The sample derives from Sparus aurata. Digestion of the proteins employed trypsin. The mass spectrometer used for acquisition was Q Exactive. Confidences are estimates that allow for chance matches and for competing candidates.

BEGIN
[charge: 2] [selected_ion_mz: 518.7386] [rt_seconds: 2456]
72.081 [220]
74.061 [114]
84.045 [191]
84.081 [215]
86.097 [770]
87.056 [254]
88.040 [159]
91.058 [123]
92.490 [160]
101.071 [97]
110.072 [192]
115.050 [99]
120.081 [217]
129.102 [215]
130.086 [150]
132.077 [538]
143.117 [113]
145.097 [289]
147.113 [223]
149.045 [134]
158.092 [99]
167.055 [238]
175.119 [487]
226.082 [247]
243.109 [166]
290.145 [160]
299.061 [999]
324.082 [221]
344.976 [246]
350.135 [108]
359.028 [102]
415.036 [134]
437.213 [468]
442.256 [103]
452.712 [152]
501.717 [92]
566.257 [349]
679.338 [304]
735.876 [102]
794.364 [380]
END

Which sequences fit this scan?
1) NQDLEFDR 0.99

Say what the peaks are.
m/z 84.045: imm. E-H2O
m/z 86.097: imm. L/I
m/z 87.056: a1
m/z 88.040: imm. D
m/z 101.071: imm. Q
m/z 120.081: imm. F
m/z 158.092: y1-NH3
m/z 175.119: y1
m/z 226.082: b2-NH3
m/z 243.109: b2
m/z 290.145: y2
m/z 437.213: y3
m/z 452.712: y7-H2O++
m/z 566.257: y4
m/z 679.338: y5
m/z 794.364: y6

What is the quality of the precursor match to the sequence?
m/z calculated: 518.7383. Resulting error: +0.5 ppm.

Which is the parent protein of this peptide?
Cytoplasmic aconitate hydratase (ACO1, A0A671UBX0), residues 162 to 169.

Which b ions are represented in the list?
b2.

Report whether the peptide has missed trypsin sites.
No missed cleavages.